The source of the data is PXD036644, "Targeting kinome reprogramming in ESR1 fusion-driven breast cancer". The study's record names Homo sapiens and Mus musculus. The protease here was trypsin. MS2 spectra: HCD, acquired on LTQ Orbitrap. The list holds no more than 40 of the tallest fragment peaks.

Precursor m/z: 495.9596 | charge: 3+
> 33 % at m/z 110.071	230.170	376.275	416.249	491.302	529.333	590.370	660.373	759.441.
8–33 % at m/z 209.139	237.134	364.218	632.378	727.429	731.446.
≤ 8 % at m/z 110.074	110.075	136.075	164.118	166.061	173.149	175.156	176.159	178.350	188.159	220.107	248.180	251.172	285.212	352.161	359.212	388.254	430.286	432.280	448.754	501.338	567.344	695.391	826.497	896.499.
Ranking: {"(tmt)-WLMVHVDK(tmt)": "99%"}
Molecular formula: C64[13C]8H114N14[15N]2O15S
Calculated mass: 1484.8579 Da
Error: -0.6 ppm
Matched intensity: 93%
Backbone bonds with an ion: 7 of 7
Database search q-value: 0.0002
Order not shown by the fragments: none
Ion assignments:
b3 660.373
H immonium 110.071
b2 529.333
y2 491.302
y1 376.275
y3 590.370
b4 759.441
tag ion 230.170
b1 416.249
int. VH-CO 209.139
y4 727.429
a4 731.446
int. VH 237.134
a3 632.378
y4²⁺ 364.218
a2 501.338
a1 388.254
b5²⁺ 448.754
y5 826.497
b5 896.499
int. HVD 352.161